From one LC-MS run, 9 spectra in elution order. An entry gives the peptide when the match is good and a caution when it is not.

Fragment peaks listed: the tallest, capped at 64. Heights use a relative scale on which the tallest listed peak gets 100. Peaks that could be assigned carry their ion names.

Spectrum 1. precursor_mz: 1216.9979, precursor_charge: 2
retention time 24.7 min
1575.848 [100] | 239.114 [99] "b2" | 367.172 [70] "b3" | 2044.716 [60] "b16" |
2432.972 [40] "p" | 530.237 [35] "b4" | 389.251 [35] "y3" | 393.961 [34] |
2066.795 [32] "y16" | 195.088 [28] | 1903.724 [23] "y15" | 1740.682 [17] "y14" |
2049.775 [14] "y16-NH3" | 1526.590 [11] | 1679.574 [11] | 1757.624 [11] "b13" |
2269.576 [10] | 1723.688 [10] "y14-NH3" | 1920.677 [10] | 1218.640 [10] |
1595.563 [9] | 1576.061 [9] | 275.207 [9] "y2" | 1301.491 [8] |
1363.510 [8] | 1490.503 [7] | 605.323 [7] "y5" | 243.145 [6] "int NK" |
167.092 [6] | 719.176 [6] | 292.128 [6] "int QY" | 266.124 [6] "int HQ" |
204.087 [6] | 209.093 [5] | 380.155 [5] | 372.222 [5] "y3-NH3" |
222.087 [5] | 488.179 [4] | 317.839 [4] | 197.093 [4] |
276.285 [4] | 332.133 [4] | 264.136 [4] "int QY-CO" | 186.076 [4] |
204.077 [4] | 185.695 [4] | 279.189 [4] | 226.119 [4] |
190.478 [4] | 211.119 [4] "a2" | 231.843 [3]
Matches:
  THQYYSQYEC[+57.0215]SC[+57.0215]QATDNKK with a sodium ion in place of a proton (+21.982 Da); the site is not settled, 40%

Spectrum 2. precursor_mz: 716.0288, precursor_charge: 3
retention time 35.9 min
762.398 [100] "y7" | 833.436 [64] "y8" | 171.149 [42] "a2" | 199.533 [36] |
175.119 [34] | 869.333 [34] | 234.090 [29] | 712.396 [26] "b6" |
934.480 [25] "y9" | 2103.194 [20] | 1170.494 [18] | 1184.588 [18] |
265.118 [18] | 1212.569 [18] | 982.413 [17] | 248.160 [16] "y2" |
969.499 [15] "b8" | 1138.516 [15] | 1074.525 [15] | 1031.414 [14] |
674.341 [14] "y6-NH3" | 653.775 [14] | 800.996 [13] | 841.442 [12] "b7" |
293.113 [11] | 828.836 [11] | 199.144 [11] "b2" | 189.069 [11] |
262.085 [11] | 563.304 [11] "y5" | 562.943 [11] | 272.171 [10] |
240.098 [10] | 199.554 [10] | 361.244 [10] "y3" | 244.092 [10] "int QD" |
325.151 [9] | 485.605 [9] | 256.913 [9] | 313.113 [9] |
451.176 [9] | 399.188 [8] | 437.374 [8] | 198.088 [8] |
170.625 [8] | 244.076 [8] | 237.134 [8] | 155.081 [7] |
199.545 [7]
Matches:
  VVDRLEEQDGATAAQSDLTK, 99%
Termini: one end was not made by the enzyme

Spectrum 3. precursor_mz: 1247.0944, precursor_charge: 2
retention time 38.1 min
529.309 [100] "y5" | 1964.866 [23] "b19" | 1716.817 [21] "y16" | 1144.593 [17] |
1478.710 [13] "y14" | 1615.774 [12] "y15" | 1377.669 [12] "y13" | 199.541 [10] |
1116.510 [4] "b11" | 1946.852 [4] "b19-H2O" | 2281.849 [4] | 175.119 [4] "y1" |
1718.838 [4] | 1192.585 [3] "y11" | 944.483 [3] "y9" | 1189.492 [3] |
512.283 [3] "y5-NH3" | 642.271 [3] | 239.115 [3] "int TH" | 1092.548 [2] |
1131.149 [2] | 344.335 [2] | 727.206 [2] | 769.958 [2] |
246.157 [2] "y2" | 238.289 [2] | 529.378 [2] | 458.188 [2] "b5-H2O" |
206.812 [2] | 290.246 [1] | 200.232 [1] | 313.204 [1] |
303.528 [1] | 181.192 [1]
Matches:
  STESATTVTHTGQTFSVNDPSVAR, 90%
Termini: one end was not made by the enzyme

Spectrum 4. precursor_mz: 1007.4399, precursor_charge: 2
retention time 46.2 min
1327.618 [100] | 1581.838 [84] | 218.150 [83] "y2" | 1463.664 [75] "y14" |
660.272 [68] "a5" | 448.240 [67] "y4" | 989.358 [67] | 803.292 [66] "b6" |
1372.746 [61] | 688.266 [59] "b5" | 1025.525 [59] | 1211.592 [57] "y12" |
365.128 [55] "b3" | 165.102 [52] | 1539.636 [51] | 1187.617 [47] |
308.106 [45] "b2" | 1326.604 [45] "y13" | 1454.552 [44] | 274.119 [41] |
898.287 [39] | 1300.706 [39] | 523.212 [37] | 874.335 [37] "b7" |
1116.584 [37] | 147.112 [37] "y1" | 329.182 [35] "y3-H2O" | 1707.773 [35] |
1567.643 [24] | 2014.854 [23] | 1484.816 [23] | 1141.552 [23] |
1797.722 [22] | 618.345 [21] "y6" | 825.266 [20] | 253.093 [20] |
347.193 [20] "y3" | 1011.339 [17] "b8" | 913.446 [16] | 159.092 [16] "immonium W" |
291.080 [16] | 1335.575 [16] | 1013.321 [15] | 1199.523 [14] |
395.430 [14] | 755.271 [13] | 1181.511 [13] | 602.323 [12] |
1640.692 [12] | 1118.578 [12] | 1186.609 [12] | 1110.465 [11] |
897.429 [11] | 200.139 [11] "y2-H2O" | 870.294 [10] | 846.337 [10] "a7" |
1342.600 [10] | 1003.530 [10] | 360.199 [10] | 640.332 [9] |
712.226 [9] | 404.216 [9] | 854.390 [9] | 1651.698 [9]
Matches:
  FC[+57.0215]GWHDADLSGQGITEAK with a sodium ion in place of a proton (+21.982 Da); the site is not settled, 90%

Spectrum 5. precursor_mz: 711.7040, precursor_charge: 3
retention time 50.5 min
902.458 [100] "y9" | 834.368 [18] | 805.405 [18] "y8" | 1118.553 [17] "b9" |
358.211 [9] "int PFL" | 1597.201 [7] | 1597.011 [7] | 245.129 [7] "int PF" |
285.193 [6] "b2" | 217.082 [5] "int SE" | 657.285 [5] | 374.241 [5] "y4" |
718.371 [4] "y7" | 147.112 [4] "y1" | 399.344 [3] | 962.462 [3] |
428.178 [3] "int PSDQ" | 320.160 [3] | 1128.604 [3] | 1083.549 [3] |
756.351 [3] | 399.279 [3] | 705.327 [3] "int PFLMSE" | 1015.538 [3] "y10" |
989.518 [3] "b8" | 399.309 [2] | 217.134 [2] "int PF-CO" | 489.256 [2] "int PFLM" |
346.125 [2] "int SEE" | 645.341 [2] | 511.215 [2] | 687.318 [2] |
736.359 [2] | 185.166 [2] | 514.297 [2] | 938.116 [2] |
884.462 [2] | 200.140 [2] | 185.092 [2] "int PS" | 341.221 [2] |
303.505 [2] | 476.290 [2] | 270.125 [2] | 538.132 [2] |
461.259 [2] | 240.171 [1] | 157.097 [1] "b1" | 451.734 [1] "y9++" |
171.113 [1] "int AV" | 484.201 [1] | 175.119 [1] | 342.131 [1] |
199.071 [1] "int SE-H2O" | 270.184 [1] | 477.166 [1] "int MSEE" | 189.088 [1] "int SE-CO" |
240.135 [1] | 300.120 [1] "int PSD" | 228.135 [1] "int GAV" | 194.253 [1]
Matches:
  [+57.0215]-VKPFLMSEEIPSDQTGAVK, 85%

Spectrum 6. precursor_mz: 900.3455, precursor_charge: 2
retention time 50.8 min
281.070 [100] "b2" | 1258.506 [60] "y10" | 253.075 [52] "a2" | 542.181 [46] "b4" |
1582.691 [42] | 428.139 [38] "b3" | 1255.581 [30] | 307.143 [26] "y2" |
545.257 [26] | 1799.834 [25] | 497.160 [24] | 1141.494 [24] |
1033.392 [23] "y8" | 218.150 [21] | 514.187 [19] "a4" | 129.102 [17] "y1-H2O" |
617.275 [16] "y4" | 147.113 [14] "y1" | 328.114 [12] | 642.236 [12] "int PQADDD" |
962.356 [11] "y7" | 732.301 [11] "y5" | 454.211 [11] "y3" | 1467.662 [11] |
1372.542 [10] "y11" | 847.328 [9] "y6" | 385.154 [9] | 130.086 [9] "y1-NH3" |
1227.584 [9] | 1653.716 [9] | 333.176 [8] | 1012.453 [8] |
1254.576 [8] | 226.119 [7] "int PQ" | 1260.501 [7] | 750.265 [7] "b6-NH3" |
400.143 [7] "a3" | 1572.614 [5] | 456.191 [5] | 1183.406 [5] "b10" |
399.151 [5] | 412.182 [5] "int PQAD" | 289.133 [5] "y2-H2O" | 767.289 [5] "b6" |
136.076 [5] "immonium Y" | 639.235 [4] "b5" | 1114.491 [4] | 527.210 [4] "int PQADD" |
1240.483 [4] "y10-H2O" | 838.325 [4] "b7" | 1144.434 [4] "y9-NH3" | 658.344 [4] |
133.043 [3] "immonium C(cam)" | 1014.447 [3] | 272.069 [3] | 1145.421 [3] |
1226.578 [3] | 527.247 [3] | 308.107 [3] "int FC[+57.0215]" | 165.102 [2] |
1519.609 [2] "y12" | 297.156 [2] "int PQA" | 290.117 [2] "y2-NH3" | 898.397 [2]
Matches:
  C[+39.9949]HFNPQADDDYFC[+57.0215]K, 75%

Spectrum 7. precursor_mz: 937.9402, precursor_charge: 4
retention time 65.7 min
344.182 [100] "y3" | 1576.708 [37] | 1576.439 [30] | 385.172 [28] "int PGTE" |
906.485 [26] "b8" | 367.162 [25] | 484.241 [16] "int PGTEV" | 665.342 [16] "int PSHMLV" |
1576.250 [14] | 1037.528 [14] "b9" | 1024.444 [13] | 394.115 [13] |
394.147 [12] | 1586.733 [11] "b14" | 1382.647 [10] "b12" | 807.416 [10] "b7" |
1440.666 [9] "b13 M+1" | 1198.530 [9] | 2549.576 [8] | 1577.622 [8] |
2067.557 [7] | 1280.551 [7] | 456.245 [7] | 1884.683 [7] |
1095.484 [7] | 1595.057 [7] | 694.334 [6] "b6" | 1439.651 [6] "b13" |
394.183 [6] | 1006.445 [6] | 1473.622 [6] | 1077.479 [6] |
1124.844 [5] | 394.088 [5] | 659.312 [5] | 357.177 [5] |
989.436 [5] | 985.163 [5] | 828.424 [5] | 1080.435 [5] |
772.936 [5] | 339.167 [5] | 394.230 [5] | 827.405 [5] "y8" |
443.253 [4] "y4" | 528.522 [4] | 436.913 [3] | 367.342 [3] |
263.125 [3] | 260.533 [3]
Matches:
  [+57.0215]-IAPSHMLVMTDEGFQIAGAAEGGGHSAASAPGTEVPVE, 25%
  IAPSH[+57.0215]MLVMTDEGFQIAGAAEGGGHSAASAPGTEVPVE, 10%
Positional isomers that this scan does not fully resolve.

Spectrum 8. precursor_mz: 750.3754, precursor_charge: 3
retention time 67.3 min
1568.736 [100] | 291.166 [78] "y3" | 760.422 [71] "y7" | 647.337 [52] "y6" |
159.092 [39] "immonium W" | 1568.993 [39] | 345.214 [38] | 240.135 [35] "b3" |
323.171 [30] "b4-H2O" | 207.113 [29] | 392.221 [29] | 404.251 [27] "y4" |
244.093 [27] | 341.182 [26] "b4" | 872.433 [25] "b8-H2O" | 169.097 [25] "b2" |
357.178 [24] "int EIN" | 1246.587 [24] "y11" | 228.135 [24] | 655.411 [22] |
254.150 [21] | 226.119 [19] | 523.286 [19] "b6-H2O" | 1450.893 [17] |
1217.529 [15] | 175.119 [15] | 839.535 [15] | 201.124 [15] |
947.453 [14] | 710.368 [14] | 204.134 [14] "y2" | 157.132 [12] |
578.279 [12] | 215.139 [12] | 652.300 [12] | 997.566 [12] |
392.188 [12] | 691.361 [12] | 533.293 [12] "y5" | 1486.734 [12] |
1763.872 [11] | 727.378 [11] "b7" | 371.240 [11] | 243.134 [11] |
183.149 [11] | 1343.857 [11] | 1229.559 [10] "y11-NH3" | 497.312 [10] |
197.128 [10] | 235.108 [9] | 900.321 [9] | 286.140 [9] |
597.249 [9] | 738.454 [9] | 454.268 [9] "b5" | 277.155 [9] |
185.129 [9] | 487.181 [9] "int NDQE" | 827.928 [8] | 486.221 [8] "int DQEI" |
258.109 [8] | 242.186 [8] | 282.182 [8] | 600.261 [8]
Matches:
  PAATLSWYLNDQEINEISGK, 99%

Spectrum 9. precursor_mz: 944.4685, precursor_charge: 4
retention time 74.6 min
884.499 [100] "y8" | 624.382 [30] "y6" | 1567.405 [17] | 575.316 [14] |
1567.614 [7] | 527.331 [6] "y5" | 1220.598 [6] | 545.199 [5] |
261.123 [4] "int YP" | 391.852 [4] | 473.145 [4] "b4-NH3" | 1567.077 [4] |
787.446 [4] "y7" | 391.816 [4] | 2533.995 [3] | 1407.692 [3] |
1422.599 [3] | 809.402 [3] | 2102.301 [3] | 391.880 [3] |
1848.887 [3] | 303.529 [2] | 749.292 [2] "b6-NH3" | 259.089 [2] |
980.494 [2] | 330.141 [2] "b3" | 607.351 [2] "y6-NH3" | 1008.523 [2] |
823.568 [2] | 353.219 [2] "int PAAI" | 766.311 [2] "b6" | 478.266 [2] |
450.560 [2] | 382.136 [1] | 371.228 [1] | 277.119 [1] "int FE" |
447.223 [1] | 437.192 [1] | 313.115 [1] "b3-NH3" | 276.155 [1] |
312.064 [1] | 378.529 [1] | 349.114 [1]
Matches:
  QSNC[+57.0215]YIYPHLYPIHDLSLNFEGDIPYPPAAIR picked at isotope +1, 60%

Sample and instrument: Organism of origin: Schistosoma mansoni. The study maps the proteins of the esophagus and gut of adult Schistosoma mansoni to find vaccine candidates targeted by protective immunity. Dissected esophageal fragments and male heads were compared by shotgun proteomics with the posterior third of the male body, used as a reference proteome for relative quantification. Sample conditions: material: esophageal fragment; time: adult, 45 days after mouse infection. Proteins were proteolysed with trypsin.